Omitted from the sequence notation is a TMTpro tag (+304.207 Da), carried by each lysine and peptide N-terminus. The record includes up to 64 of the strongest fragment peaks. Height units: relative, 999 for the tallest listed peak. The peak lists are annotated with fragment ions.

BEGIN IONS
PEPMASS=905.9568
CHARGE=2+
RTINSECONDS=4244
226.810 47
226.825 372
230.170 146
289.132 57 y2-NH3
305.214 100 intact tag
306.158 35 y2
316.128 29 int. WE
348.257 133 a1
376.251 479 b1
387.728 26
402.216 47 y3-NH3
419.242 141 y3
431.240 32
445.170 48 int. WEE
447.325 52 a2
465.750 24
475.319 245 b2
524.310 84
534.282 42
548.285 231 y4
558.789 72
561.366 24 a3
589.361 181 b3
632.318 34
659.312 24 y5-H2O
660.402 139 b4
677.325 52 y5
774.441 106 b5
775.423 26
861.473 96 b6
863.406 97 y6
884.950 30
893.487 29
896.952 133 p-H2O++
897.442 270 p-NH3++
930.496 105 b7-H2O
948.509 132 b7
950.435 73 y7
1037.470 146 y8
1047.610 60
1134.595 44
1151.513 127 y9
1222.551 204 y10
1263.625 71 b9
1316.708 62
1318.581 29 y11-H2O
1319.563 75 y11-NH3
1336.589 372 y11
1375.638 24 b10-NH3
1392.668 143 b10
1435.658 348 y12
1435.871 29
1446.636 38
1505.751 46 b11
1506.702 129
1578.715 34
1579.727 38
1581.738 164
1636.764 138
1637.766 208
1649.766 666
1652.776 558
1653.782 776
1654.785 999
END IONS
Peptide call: AVNANSSWEEIMR
How sure: almost certain
Mods: only the fixed ones; Formula: C71[13C]7H124N20[15N]2O25S; Calculated monoisotopic mass: 1809.9004 Da; Mass error: -0.8 ppm; Intensity explained: 48%; Cleavages seen: 11 of 12; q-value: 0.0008; Protein's organism: Bdellovibrio bacteriovorus; Specificity: one end was not made by the enzyme

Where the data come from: Protein cleavage by trypsin. Instrument of acquisition: Orbitrap Fusion Lumos.